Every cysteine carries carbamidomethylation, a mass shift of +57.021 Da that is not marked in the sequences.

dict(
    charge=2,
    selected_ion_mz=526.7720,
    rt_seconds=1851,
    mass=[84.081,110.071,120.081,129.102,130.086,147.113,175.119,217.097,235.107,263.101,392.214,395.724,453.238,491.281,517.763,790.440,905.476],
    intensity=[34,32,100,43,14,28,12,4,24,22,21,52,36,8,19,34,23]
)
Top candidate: FDGNKVSGTK 0.99
Molecular formula: C45H73N13O16
Theoretical neutral mass: 1051.5298 Da
Error: -0.4 ppm
Matched intensity: 91%
Bonds covered: 5 of 9
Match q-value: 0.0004
Source protein: Outer membrane protein OprG (oprG, Q88QI8)
Position in protein: 48-57
Species: Pseudomonas putida
Measured neutral mass: 1051.529 Da
What each peak is: 147.113 y_1 | 392.214 y_4 | 491.281 y_5 | 790.440 y_8 | 395.724 y_8^2 | 905.476 y_9 | 453.238 y_9^2 | 263.101 b_2 | 129.102 y_1-H2O | 130.086 y_1-NH3 | 235.107 a_2 | 517.763 p-H2O^2 | 84.081 Imm-K-NH3 | 120.081 Imm-F

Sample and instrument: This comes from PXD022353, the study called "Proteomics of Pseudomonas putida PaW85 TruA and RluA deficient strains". Sample origin: Pseudomonas putida KT2440. Experimental condition: strain: PaW85 (KT2440 isogenic); material: whole cells; genotype: wild type; medium: M9 glucose + casamino acids; time: mid-log phase. Protein digestion was performed with trypsin. MS instrument: LTQ Orbitrap XL.